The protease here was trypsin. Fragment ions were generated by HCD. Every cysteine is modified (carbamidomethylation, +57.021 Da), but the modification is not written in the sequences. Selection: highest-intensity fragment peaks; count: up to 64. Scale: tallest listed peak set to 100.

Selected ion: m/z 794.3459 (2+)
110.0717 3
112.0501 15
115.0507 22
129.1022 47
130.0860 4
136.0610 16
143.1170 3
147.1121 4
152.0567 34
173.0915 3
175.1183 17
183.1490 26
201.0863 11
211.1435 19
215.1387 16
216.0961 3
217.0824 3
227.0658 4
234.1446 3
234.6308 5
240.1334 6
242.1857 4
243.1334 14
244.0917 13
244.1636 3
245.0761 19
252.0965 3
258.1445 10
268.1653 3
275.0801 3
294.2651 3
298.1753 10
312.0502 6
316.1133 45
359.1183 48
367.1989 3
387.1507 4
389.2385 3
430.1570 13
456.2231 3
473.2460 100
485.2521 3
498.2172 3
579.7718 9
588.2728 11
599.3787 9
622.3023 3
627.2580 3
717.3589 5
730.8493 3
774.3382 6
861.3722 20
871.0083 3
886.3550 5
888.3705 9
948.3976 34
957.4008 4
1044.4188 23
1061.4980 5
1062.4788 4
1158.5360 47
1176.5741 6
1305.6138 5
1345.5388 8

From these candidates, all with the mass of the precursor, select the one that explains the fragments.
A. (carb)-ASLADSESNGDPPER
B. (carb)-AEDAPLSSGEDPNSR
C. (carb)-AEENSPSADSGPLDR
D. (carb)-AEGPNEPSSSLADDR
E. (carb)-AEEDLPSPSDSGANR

(carb)-AEDAPLSSGEDPNSR, choice B. The matched b and y ions number 3 for A, 13 for B, 3 for C, 3 for D and 3 for E.

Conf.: 0.99
Fragment matches:
115.0507	b(1)
175.1183	y(1)
183.1490	PL-CO internal
211.1435	PL internal
216.0961	a(2)
217.0824	ED-CO internal
227.0658	ED-H2O internal
244.0917	b(2)
245.0761	ED internal
298.1753	PLS internal
316.1133	EDA internal
359.1183	b(3)
430.1570	b(4)
456.2231	y(4)-NH3
473.2460	y(4)
579.7718	y(11)++
588.2728	y(5)
774.3382	y(7)
861.3722	y(8)
948.3976	y(9)
1061.4980	y(10)
1158.5360	y(11)